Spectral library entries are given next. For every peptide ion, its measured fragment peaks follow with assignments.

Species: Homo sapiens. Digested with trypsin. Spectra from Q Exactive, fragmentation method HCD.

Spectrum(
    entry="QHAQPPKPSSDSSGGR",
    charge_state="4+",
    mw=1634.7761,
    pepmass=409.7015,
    mass_to_charge=np.array([110.071,111.055,112.087,115.087,116.071,129.066,129.102,145.084,147.076,157.061,157.097,158.092,167.081,168.592,171.112,175.071,175.119,185.092,188.600,200.103,210.110,214.106,215.114,220.119,221.103,223.109,224.108,226.155,232.140,248.114,249.097,254.122,266.124,272.134,289.162,319.149,320.134,323.207,337.161,358.183,359.167,365.156,376.193,387.150,400.193,419.215,420.199,427.203,430.200,444.577,445.244,447.210,448.193,463.226,465.221,477.261,576.314,578.276,594.329,612.296,691.343,709.351,778.372,849.373]),
    ab=np.array([28,5,7,10,9,7,36,4,7,8,8,25,6,4,4,9,33,11,7,4,4,9,8,11,16,4,5,19,21,19,40,5,13,8,100,12,24,24,27,6,5,5,62,18,4,6,9,13,4,11,4,34,35,28,14,5,5,7,7,5,5,23,4,4]),
    assignment=["imm. H","","imm. R-NH3","","","","","y3++","int SS-CO","int SS-H2O","int PS-CO","y1-NH3","int PS-H2O","","","int SS","y1","int PS","y4++","int AQ","","","y2-NH3","","","y5-H2O++","b4-H2O++","int PK","y2","b2-H2O","b2-NH3","","b2","y3-NH3","y3","b3-H2O","b3-NH3","int PPK","b3","y4-H2O","y4-NH3","","y4","int PSSD","","","","","","","","b4-H2O","b4-NH3","y5","b4","","","b11-H2O++","","int PKPSSD","","","","y9"]
)
How sure: almost certain